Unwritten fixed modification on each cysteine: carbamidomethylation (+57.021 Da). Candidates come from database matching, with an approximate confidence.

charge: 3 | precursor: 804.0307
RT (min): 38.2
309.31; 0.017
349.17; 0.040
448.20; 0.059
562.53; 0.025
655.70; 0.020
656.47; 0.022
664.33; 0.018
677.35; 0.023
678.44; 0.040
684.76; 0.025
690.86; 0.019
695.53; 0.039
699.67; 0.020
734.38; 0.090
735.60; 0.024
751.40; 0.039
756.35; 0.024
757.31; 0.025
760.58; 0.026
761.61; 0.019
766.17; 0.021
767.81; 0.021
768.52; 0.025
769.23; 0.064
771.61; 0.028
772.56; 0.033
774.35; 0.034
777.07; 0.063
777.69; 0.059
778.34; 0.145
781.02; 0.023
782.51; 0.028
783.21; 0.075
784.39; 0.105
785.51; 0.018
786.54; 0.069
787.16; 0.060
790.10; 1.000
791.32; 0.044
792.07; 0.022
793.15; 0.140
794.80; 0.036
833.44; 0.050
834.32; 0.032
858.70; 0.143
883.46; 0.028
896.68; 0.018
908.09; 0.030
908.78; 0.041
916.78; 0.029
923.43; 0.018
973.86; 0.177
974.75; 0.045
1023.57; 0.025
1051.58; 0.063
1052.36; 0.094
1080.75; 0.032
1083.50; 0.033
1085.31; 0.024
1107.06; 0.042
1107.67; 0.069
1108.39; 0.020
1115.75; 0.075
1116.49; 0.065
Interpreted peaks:
b(3)-NH3 349.17
b(4)-NH3 448.20
y(7) 734.38
y(14)++ 756.35
y(8) 833.44
y(8) isotope 834.32
y(16)++ or b(16)-H2O++ 858.70
y(17)++ 908.09
y(18)++ 973.86
y(20)++ 1051.58
y(10) 1083.50
y(21)++ 1115.75
Candidate: [Carbamyl]-HQGVMVGM[Oxidation]GQKDSYVGDEAQSK
Confidence: favoured
Not ruled out: [Carbamyl]-HQGVM[Oxidation]VGMGQKDSYVGDEAQSK (outside chance)
The doubt is over which residue is modified.

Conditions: The sample analysed here came from Mus musculus. Conditions of this sample: strain: C57BL/6J; material: soleus muscle; treatment: hypergravity. Digested with trypsin. Data were collected on LTQ Orbitrap Elite. The fragment scans are low resolution (about ±0.5 m/z).